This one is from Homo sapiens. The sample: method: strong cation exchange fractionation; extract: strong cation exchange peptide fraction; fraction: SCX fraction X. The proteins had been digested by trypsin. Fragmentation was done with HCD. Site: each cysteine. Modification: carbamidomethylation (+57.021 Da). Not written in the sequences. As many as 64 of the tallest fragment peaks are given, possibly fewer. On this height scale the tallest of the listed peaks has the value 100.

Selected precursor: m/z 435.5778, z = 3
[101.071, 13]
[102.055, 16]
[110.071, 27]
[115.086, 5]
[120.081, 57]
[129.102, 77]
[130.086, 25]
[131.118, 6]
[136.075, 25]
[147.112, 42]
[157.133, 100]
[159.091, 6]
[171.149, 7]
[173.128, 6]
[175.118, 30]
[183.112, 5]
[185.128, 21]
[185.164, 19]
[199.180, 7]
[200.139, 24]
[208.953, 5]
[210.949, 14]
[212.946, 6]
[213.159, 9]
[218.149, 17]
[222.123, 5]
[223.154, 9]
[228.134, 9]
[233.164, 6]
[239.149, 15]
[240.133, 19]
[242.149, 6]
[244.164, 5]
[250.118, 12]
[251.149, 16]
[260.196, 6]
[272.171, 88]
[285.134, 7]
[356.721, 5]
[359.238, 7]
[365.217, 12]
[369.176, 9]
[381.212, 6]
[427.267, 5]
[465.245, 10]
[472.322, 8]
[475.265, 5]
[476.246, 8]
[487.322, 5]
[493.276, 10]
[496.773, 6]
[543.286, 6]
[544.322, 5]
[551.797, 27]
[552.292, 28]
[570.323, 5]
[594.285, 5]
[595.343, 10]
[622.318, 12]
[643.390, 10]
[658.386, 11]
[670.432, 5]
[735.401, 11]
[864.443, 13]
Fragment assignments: 147.112 (y(1)) | 218.149 (y(2)) | 365.217 (y(3)) | 183.112 (y(3)++) | 493.276 (y(4)) | 622.318 (y(5)) | 735.401 (y(6)) | 864.443 (y(7)) | 496.773 (y(8)++) | 185.128 (b(2)) | 570.323 (b(5)) | 129.102 (y(1)-H2O) | 130.086 (y(1)-NH3) | 200.139 (y(2)-H2O) | 475.265 (y(4)-H2O) | 476.246 (y(4)-NH3) | 551.797 (y(9)-H2O++) | 552.292 (y(9)-NH3++) | 157.133 (a(2)) | 101.071 (imm Q) | 102.055 (imm E) | 120.081 (imm F)
Best match: ALQKELEQFAK (0.99)
PTMs: none
Error: -1.6 ppm
Bonds covered: 9 of 10
Measured neutral mass: 1303.712 Da